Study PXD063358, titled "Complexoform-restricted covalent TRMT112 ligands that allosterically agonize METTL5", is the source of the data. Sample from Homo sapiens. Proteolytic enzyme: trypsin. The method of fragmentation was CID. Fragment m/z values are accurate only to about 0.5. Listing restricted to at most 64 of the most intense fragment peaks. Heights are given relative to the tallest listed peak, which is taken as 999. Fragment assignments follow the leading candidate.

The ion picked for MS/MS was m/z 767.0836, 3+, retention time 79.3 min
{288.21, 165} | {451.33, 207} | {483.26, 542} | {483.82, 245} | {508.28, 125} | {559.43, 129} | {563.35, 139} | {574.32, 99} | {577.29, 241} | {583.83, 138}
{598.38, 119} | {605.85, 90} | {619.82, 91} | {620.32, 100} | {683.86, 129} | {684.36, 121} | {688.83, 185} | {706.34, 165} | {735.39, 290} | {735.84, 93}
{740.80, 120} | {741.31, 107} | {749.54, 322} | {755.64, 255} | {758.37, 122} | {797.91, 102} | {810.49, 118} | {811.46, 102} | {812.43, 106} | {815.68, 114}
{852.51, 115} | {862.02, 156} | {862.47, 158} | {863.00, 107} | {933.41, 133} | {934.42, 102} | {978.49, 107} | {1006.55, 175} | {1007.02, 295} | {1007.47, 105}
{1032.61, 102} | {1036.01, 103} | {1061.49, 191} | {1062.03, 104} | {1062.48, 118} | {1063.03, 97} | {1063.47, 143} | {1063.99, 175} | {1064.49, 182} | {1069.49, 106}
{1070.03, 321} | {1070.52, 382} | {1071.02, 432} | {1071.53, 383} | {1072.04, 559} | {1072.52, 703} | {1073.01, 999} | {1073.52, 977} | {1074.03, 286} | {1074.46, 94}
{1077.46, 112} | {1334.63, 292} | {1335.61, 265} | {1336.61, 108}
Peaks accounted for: 288.21: y2 | 577.29: y4 | 706.34: y5 | 933.41: y7 | 1061.49: y8 | 1334.63: y10 | 483.26: b3++ | 563.35: b4++ | 619.82: b5++ | 683.86: b6++ | 740.80: b7++ | 797.91: b8++ | 862.47: b9++ | 1007.02: b11++ | 1063.47: b12++ | 1335.61: y10 isotope
Proposed peptides:
* [TMTpro]-K[TMTpro]LDC[Carbamidomethyl]IQNLEC[Carbamidomethyl]EIR - confident, 99%
Modified residues: a TMTpro tag on the N-terminus, a TMTpro tag on K1, carbamidomethylation on C4 and carbamidomethylation on C10 | Molecular formula: C85[13C]14H169N23[15N]4O30S2 | Matched intensity: 23% | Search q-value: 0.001 | Precursor neutral mass: 2298.229 Da